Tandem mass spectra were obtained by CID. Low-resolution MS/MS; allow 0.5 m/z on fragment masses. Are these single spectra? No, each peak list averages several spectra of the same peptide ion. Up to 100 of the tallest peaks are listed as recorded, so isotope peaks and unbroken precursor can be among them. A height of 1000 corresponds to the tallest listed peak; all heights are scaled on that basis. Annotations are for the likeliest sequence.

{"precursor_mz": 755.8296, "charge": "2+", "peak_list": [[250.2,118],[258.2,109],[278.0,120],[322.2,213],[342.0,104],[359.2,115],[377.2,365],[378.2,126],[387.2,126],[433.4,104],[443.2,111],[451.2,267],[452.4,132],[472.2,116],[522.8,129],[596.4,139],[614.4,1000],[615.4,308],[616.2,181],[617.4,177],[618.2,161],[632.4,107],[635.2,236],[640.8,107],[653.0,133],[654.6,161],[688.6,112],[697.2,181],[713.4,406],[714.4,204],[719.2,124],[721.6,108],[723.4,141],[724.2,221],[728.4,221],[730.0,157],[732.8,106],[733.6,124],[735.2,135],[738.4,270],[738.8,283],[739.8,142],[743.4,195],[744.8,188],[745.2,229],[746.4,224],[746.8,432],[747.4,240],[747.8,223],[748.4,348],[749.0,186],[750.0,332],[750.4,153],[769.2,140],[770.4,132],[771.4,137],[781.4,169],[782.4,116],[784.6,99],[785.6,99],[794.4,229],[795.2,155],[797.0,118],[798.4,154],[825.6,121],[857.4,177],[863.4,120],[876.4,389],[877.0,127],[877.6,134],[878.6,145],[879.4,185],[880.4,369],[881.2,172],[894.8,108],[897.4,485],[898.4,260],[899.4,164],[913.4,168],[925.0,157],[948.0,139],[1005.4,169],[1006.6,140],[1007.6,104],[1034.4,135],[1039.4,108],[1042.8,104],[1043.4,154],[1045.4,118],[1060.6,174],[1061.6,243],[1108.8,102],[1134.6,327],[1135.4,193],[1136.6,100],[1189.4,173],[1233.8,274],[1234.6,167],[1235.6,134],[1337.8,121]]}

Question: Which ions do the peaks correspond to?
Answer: 322.2 = y2 +M[+15.9949]R | 451.2 = y3 +E | 614.4 = y4 +Y | 713.4 = y5 +V | 876.4 = y6 +Y | 1005.4 = y7 +E | 1134.6 = y8 +E | 278.0 = b2 +NY | 377.2 = b3 +V | 635.2 = b5 +EE | 798.4 = b6 +Y | 897.4 = b7 +V | 1060.6 = b8 +Y | 1189.4 = b9 +E | 359.2 = b3-18 | 781.4 = b6-17 | 879.4 = b7-18 | 880.4 = b7-17 | 1043.4 = b8-17 | 250.2 = a2 | 746.8 = parent-18^2 | 378.2 = b3 M+1 | 615.4 = y4 M+1 | 714.4 = y5 M+1 | 898.4 = b7 M+1 | 1135.4 = y8 M+1

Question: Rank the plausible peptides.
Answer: NYVEEYVYEM[+15.9949]R
Posterior probability: 0.99

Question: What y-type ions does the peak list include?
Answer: y2, y3, y4, y5, y6, y7 and y8.